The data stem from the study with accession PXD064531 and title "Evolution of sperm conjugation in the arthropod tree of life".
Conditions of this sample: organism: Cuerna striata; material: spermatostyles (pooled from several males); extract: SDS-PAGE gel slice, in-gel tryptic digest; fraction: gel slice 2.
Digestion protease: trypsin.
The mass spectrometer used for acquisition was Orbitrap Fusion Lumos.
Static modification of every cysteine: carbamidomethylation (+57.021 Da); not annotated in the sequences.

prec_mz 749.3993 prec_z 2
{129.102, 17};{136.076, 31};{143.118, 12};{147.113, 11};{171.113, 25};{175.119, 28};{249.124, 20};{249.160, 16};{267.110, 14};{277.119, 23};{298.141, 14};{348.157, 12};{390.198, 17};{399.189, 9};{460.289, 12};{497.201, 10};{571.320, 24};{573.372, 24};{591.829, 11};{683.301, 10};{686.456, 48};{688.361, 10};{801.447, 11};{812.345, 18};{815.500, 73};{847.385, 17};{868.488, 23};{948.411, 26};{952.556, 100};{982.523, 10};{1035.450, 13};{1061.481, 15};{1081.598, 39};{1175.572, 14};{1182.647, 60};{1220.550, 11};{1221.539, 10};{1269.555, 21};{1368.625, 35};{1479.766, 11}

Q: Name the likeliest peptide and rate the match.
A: DSITEHEIITLAR, almost certain, 99%

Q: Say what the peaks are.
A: y8 952.56, y7 815.50, y10 1182.65, y6 686.46, y9 1081.60, y1 175.12, y5 573.37, b7 812.35, int. EH 267.11, b3-18 298.14, y4 460.29, y10(2+) 591.83, b6 683.30, int. TEHE 497.20, b4-18 399.19

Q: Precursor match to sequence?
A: The computed m/z is 749.3990; the error is therefore +0.4 ppm.

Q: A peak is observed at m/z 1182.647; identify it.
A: m/z 1182.647 corresponds to y10, i.e. the last 10 residues (TEHEIITLAR), charge 1+.

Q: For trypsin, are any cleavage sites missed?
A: Missed sites: 0.

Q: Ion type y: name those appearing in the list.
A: y1, y4, y5, y6, y7, y8, y9 and y10.